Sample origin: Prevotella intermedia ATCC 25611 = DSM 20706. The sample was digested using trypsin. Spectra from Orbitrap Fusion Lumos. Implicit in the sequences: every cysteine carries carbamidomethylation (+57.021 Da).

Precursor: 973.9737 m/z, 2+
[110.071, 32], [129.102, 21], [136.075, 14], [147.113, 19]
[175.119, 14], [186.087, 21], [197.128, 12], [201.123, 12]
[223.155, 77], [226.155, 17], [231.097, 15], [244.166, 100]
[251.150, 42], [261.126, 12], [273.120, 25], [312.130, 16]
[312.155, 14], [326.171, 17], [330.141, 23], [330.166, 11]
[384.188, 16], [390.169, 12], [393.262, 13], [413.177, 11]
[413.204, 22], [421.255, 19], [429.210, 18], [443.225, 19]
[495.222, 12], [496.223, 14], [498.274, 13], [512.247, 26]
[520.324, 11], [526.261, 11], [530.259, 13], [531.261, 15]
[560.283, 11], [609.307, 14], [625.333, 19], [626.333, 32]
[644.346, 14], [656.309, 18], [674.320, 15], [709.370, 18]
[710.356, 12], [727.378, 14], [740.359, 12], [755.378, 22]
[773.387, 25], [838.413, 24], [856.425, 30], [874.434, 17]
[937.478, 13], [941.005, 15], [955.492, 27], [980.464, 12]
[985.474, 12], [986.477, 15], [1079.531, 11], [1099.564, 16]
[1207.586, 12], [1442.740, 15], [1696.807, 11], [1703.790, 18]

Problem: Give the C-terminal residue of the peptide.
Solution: The residue is lysine (K).

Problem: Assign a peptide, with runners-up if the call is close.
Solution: HIGIVGECNVQYAFDPK
Confidence: 0.99
Close rivals: none

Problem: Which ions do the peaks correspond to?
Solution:
* 244.17 = y2
* 223.16 = a2
* 251.15 = b2
* 110.07 = imm(H)
* 129.10 = y1-H2O
* 421.26 = b4
* 147.11 = y1
* 1703.79 = b15
* 226.16 = y2-H2O
* 531.26 = b10-H2O 2+
* 136.08 = imm(Y)
* 393.26 = a4
* 1207.59 = b11
* 740.36 = y6
* 980.46 = b9
* 520.32 = b5
* 1079.53 = b10
* 1696.81 = y15